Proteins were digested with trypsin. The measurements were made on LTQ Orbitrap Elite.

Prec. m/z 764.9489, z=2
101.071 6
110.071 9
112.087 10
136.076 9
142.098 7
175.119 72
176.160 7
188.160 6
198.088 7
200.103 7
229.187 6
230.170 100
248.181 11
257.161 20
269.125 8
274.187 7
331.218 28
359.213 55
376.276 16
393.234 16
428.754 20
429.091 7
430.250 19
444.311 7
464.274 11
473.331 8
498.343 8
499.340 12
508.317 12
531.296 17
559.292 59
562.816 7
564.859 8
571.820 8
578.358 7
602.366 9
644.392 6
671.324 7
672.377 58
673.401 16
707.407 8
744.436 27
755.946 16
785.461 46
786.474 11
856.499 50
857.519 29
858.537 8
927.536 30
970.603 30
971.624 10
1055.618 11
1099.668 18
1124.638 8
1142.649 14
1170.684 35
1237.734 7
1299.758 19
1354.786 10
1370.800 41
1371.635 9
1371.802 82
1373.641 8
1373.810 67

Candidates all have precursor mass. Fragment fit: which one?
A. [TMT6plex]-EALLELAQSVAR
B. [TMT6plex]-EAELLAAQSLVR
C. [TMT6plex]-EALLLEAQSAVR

[TMT6plex]-EAELLAAQSLVR, candidate B. Matched b and y ion counts: 8 for A, 16 for B and 7 for C.

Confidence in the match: 0.99
Fragment ions:
m/z 230.170: tag ion
m/z 175.119: y1+
m/z 559.292: b3+
m/z 672.377: b4+
m/z 359.213: b1+
m/z 856.499: b6+
m/z 785.461: b5+
m/z 1170.684: y11+
m/z 970.603: y9+
m/z 927.536: b7+
m/z 857.519: y8+
m/z 331.218: a1+
m/z 744.436: y7+
m/z 257.161: y2-NH3+
m/z 430.250: b2+
m/z 531.296: a3+
m/z 673.401: y6+
m/z 755.946: prec-H2O++
m/z 112.087: imm R-NH3
m/z 1354.786: b11+
m/z 602.366: y5+
m/z 200.103: AQ internal
m/z 274.187: y2+
m/z 101.071: imm Q